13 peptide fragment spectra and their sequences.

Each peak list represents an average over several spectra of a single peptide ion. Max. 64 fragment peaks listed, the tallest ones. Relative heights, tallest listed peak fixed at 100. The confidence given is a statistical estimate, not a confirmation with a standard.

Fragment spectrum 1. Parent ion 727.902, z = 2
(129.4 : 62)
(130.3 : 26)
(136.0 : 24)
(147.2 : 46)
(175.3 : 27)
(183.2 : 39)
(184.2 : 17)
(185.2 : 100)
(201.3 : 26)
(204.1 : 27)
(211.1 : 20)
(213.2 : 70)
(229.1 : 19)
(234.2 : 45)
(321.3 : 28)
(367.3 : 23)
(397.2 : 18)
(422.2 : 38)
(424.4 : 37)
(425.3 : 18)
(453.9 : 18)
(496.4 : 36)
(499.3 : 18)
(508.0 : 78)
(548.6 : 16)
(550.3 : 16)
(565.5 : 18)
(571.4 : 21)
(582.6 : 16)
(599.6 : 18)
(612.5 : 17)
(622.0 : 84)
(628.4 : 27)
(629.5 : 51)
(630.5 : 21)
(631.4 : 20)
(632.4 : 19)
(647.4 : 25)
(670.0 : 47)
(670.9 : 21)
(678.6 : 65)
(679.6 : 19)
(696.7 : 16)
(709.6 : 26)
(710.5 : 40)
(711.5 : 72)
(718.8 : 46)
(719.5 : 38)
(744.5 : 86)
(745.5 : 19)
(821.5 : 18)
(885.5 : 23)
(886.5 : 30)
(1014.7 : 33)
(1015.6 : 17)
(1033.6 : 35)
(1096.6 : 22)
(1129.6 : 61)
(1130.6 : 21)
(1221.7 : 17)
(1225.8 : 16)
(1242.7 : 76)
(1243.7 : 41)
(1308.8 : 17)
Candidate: VLLDNRPPQTSSK (confidence 99%)
Order taken from the database: N5-R6
Peak assignments: 185.2 is a2; 744.5 is y7; 622.0 is y11^2+; 508.0 is y9^2+; 1242.7 is y11; 711.5 is b6; 213.2 is b2; 678.6 is y12^2+; 1129.6 is y10; 718.8 is p-H2O^2+; 147.2 is y1; 234.2 is y2; 1243.7 is y11 iso1; 422.2 is y4; 1033.6 is b9; 1014.7 is y9; 321.3 is y3; 647.4 is y6; 1130.6 is y10 iso1; 745.5 is y7 iso1; 565.5 is y10^2+; 1221.7 is b11; 1308.8 is b12; 550.3 is y5

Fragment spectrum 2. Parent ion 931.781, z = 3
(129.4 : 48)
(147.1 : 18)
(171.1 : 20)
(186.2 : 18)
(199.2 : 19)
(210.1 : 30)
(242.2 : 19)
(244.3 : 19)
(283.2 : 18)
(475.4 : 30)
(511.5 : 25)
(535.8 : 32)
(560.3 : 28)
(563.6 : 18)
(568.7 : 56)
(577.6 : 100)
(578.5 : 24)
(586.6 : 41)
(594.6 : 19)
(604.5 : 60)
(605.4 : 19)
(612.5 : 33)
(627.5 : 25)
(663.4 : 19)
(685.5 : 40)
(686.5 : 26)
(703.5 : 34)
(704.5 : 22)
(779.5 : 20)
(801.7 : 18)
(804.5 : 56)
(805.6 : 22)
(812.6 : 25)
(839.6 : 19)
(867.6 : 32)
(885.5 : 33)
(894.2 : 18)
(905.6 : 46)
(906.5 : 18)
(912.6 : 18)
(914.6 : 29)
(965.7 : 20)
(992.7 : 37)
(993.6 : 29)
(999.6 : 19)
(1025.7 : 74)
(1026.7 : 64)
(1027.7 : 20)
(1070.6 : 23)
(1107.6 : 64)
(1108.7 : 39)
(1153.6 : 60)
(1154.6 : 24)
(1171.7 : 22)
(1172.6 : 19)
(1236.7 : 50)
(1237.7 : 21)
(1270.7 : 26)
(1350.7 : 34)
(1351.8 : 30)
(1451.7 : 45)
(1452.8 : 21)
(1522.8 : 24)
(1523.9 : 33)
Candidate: STADGKPVENATVATN[Deamidated]EDSTTVENTLK (confidence 98%)
Order taken from the database: S1-K6, P7-E9, A14-N16, N24-L26
Peak assignments: 1107.6 is y10; 604.5 is y5; 1153.6 is b12-H2O; 804.5 is y7; 1236.7 is y11; 905.6 is y8; 586.6 is b12^2+; 685.5 is y6-H2O; 1108.7 is y10 iso1; 992.7 is y9; 703.5 is y6; 885.5 is b9; 1523.9 is y14; 535.8 is b11^2+; 475.4 is y4; 993.6 is y9 iso1; 560.3 is b6; 1270.7 is b13; 1070.6 is b11; 805.6 is y7 iso1; 1171.7 is b12; 1237.7 is y11 iso1; 171.1 is b2-H2O; 779.5 is b16^2+; 242.2 is b3-H2O or y2-H2O; 999.6 is b10; 605.4 is y5 iso1; 1172.6 is b12 iso1; 147.1 is y1; 906.5 is y8 iso1

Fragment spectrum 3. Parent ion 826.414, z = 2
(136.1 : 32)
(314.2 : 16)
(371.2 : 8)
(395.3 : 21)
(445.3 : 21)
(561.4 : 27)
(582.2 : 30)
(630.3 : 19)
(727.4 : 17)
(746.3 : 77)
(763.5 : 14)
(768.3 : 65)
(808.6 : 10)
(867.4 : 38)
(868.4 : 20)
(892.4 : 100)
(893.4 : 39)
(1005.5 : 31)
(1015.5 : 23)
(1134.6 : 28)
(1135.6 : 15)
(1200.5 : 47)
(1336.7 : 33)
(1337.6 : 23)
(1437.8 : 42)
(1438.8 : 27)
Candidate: TLTSDELFPSLWDK (confidence 90%)
Order taken from the database: T1-L2, S4-D5, F8-S10, L11-K14
Peak assignments: 892.4 is y7; 1437.8 is y12; 893.4 is y7 iso1; 1336.7 is y11; 1005.5 is y8; 1134.6 is y9; 561.4 is y4; 1438.8 is y12 iso1; 1337.6 is y11 iso1; 630.3 is y5-H2O or b6-NH3; 727.4 is y6-H2O; 1135.6 is y9 iso1

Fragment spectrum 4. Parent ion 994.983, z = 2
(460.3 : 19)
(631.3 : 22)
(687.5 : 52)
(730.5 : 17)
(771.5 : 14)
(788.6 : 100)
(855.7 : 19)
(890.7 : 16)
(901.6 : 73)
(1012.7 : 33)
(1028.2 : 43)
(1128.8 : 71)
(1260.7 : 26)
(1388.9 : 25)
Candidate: VAAEDDEMVQITGGLDVAR (confidence 90%)
Order taken from the database: V1-D6, V9-Q10, G13-L15, D16-R19
Peak assignments: 788.6 is y8; 901.6 is y9; 1128.8 is y11; 687.5 is y7; 1012.7 is y10-NH3; 1388.9 is y13; 460.3 is y4; 730.5 is b7; 771.5 is y8-NH3

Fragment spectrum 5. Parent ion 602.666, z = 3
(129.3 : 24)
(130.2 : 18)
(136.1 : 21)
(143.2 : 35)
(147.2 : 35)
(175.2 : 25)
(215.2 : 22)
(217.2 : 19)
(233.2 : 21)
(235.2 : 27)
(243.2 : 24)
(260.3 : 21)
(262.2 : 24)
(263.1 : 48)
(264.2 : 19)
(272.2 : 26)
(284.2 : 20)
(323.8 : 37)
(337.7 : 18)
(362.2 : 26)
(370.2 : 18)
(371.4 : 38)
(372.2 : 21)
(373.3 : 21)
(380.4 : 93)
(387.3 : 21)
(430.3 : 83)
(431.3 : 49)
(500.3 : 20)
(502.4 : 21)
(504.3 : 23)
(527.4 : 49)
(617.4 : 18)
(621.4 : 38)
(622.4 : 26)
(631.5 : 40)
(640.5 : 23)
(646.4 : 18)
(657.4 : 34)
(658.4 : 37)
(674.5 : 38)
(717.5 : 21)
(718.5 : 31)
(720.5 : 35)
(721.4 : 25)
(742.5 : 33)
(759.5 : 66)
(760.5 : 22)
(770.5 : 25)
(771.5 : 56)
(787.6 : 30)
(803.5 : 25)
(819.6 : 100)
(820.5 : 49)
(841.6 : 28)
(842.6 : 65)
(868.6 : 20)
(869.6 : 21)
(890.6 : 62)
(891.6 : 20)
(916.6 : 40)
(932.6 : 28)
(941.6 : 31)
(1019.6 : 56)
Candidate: RKLEFLEMQEELIK (confidence 99%)
Order taken from the database: R1-K2, L3-E4
Peak assignments: 380.4 is b3-H2O or y6^2+; 759.5 is y6; 890.6 is y7; 1019.6 is y8; 527.4 is b4; 631.5 is y5; 916.6 is b7; 674.5 is b5; 147.2 is y1; 143.2 is b2^2+; 657.4 is b5-NH3; 787.6 is b6; 770.5 is b6-NH3; 640.5 is y10^2+; 760.5 is y6 iso1; 373.3 is y3; 717.5 is b11^2+; 502.4 is y4; 260.3 is y2; 891.6 is y7 iso1; 337.7 is b5^2+; 646.4 is a5

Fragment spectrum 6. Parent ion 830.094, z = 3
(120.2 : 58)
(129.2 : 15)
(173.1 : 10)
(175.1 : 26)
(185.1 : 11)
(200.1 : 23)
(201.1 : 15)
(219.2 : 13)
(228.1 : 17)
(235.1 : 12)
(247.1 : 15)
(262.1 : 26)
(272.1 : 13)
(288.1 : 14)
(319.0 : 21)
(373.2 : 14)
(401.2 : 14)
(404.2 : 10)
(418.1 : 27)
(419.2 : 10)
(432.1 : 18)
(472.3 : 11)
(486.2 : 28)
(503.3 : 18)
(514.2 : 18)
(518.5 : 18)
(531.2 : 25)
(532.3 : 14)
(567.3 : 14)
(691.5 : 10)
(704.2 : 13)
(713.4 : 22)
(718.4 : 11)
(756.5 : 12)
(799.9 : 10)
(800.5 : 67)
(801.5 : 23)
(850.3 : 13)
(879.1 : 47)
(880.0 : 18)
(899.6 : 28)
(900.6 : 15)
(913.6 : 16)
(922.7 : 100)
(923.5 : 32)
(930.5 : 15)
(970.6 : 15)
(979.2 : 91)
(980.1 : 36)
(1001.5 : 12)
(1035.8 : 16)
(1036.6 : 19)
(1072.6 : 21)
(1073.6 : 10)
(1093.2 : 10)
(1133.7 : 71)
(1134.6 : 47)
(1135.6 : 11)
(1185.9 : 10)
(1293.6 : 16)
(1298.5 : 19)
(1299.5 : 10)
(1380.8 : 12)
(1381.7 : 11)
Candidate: VGFN[Deamidated]IISGTSMSC[Carbamidomethyl]PHVSGLAALLR (confidence 99%)
Order taken from the database: V1-F3, N4-I5, G18-A20, A21-L22
Peak assignments: 922.7 is y18^2+; 979.2 is y19^2+; 1133.7 is y11; 800.5 is y8; 120.2 is immonium F; 1134.6 is y11 iso1; 879.1 is y17^2+; 899.6 is y9; 175.1 is y1; 801.5 is y8 iso1; 713.4 is y7; 1036.6 is y10; 514.2 is b5-H2O; 432.1 is y12^3+; 1035.8 is y20^2+ or b21-H2O^2+; 1293.6 is y12; 913.6 is y18-H2O^2+; 129.2 is a2; 900.6 is y9 iso1; 401.2 is b4-H2O or y3; 567.3 is y11^2+ or y16^3+; 288.1 is y2; 850.3 is y16^2+; 756.5 is y14^2+; 1380.8 is y13; 472.3 is y4; 1381.7 is y13 iso1; 1093.2 is y21^2+; 799.9 is y15^2+

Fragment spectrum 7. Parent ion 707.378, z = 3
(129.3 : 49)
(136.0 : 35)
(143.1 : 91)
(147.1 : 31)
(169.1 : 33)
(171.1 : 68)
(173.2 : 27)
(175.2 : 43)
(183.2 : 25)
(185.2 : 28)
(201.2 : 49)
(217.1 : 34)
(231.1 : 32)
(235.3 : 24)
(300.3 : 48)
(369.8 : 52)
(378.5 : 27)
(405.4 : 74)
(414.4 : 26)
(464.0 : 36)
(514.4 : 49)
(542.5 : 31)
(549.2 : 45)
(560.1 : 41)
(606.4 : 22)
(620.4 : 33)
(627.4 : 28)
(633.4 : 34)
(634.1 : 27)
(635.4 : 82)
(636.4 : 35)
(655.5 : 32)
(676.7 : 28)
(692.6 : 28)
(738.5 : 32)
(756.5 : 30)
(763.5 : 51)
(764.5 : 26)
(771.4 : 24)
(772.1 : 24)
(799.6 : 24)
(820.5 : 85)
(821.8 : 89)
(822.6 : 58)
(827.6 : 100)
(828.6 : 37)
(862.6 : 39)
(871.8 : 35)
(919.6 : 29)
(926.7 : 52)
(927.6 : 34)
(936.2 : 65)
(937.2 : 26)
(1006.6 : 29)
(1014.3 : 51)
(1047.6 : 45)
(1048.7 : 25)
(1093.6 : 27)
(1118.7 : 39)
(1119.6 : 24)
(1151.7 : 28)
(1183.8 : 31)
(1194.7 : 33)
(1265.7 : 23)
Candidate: RGSLAGITAVTSSVLSASEADK (confidence 99%)
Order taken from the database: R1-L4, A5-G6, L15-S16, S18-D21
Peak assignments: 827.6 is b9; 820.5 is y8; 926.7 is b10; 514.4 is b11^2+; 129.3 is a1 or y1-H2O; 549.2 is y5; 828.6 is b9 iso1; 464.0 is b10^2+; 927.6 is b10 iso1; 1194.7 is y12; 620.4 is y6; 655.5 is b7; 542.5 is b6; 147.1 is y1; 756.5 is b8; 1006.6 is y10; 919.6 is y9; 627.4 is a7; 1093.6 is y11; 414.4 is b4; 799.6 is a9

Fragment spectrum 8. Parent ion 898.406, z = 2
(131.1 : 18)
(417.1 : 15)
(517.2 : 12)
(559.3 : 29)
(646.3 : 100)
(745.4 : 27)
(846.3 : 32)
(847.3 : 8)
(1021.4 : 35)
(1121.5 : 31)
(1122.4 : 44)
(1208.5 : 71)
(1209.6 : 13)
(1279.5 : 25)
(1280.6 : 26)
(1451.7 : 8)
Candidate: SAADGDASTSSTVSAANQR (confidence 99%)
Order taken from the database: S1-D4, G5-D6, T9-S11, N17-R19
Peak assignments: 646.3 is y6; 1208.5 is y12; 1122.4 is a13; 846.3 is y8; 1121.5 is y11; 559.3 is y5; 745.4 is y7; 1280.6 is a15; 1279.5 is y13; 131.1 is a2; 417.1 is y3; 1209.6 is y12 iso1; 517.2 is b6; 1451.7 is y15; 847.3 is y8 iso1

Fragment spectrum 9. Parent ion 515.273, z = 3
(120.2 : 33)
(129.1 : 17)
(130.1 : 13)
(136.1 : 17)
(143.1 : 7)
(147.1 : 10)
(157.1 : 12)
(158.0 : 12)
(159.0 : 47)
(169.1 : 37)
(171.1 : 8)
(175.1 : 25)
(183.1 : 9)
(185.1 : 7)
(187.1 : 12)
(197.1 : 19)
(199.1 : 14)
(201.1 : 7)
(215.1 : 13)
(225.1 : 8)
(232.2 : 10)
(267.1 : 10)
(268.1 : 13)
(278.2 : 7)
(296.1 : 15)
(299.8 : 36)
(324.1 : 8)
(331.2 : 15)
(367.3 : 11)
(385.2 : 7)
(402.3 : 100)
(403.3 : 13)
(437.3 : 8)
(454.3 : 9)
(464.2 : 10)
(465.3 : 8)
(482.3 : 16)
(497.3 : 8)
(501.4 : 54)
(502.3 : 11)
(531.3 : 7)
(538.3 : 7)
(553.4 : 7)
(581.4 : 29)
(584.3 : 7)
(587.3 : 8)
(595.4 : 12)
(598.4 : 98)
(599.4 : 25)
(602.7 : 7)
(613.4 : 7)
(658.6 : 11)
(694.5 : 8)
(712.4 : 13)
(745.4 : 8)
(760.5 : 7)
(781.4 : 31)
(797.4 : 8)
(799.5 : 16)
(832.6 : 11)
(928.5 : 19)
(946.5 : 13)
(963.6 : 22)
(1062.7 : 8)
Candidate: SVASHVMSFPVAVGR (confidence 99%)
Order taken from the database: S1-V2, A3-H5
Peak assignments: 402.3 is y4; 598.4 is y6; 501.4 is y5; 169.1 is b2-H2O; 299.8 is y6^2+; 120.2 is immonium F; 781.4 is b8-H2O; 581.4 is b6; 599.4 is y6 iso1; 175.1 is y1; 963.6 is y9; 928.5 is b9-H2O; 799.5 is b8; 482.3 is b5 or y9^2+; 331.2 is y3; 403.3 is y4 iso1; 712.4 is b7; 946.5 is b9; 157.1 is y1-H2O; 187.1 is b2; 832.6 is y8; 502.3 is y5 iso1; 232.2 is y2; 464.2 is b5-H2O; 454.3 is a5; 1062.7 is y10; 745.4 is y7; 694.5 is b7-H2O; 553.4 is a6

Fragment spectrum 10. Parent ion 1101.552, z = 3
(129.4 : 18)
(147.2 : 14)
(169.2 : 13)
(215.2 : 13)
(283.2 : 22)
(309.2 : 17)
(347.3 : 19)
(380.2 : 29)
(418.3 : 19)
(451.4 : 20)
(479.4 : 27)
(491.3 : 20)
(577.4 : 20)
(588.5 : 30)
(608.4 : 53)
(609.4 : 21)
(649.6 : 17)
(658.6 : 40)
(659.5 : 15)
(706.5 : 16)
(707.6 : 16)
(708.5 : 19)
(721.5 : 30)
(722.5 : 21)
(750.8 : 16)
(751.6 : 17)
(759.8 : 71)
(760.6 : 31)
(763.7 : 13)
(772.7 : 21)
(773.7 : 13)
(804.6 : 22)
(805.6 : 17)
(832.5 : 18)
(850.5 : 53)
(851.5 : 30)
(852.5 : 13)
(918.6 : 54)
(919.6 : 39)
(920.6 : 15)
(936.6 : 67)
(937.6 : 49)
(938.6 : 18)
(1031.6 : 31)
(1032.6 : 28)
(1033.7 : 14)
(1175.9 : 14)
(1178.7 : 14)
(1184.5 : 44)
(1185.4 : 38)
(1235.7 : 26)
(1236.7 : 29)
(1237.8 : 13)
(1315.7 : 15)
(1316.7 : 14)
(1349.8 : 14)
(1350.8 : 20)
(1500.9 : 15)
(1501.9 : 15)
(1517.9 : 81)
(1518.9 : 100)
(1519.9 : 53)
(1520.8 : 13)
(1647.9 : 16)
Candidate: SKFDVETEPPNAVEIEPANGFLNSEGLASLK (confidence 99%)
Order taken from the database: S1-V5, T7-E8, P9-A12, V13-E14, I15-E16, P17-A18, S24-E25, G26-L27, S29-L30
Peak assignments: 1517.9 is y15; 759.8 is y15^2+; 936.6 is b8; 918.6 is y9; 937.6 is b8 iso1; 1184.5 is y23^2+; 658.6 is b12^2+; 919.6 is y9 iso1; 1031.6 is y10; 588.5 is y6; 1235.7 is y12; 804.6 is y8; 772.7 is b14^2+; 577.4 is b5; 347.3 is y3; 418.3 is y4; 706.5 is b6; 1501.9 is y15-NH3 iso1; 1500.9 is y15-NH3; 1315.7 is b12; 147.2 is y1; 1316.7 is b12 iso1; 1178.7 is y11; 1349.8 is y13

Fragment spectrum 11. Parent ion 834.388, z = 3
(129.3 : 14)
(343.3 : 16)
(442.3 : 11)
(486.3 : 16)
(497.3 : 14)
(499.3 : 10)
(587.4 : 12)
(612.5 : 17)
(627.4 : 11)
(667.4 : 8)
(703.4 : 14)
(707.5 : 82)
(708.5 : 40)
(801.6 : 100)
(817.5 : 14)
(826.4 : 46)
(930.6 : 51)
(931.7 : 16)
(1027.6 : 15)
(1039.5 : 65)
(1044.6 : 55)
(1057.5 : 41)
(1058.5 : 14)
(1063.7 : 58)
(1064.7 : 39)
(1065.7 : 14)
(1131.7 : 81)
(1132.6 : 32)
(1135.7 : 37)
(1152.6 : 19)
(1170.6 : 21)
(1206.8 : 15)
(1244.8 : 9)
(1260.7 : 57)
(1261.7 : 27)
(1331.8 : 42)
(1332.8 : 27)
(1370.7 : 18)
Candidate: SSSHSDGPASGSLAESNEINQGLTR (confidence 90%)
Order taken from the database: S1-S5, D6-A9, S10-S12, I19-R25
Peak assignments: 801.6 is y7; 1131.7 is y10; 1039.5 is b12-H2O; 1260.7 is y11; 1044.6 is y9; 930.6 is y8; 826.4 is b9; 1331.8 is y12; 1057.5 is b12; 1132.6 is y10 iso1; 1332.8 is y12 iso1; 1261.7 is y11 iso1; 1170.6 is b13; 1152.6 is b13-H2O; 1370.7 is b15; 612.5 is b14-H2O^2+; 486.3 is b5; 931.7 is y8 iso1; 1027.6 is y9-NH3; 1058.5 is b12 iso1

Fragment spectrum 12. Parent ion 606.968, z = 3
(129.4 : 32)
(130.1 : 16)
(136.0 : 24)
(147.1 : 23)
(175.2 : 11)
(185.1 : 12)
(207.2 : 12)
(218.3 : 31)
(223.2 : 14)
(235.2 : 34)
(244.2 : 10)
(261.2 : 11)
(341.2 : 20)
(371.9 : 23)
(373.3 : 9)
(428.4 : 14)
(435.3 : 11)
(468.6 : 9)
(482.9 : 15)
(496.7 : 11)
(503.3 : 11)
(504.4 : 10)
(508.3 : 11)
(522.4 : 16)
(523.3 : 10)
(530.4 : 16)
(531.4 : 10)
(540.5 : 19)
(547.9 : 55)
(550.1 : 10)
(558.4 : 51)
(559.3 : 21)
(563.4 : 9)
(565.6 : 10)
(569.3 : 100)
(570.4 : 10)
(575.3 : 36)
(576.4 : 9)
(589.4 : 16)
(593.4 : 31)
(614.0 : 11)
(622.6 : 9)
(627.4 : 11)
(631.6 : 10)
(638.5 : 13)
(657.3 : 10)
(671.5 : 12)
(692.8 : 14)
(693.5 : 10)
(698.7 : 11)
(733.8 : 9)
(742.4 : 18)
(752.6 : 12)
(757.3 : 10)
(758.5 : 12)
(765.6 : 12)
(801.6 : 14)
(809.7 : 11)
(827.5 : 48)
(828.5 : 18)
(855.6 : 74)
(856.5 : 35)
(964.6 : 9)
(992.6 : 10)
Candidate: [Acetyl]-SAPHSAPHHPSLPAGDAK (confidence 99%)
Order taken from the database: S1-H4, P13-D16
Peak assignments: 855.6 is y9; 558.4 is y6; 827.5 is b8; 856.5 is y9 iso1; 593.4 is b6; 218.3 is y2; 147.1 is y1; 559.3 is y6 iso1; 828.5 is b8 iso1; 522.4 is b5; 482.9 is b9^2+; 428.4 is y9^2+; 671.5 is y7; 758.5 is y8; 435.3 is b4; 496.7 is b15^3+ or y10^2+; 614.0 is y12^2+; 565.6 is y11^2+; 631.6 is b12^2+; 992.6 is y10; 622.6 is b12-H2O^2+; 964.6 is b9; 373.3 is y4-NH3

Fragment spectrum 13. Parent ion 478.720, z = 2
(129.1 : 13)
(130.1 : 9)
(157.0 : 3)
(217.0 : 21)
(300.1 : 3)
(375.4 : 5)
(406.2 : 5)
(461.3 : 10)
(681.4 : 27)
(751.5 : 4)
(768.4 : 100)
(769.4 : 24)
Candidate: STSEFETR (confidence 90%)
Order taken from the database: S1-T2, S3-R8
Peak assignments: 768.4 is y6; 681.4 is y5 or b6; 769.4 is y6 iso1; 751.5 is y6-NH3; 157.0 is y1-H2O

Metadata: The origin of the sample is Zea mays. Fragmentation by HCD. MS2 resolution: low (0.5 m/z tolerance).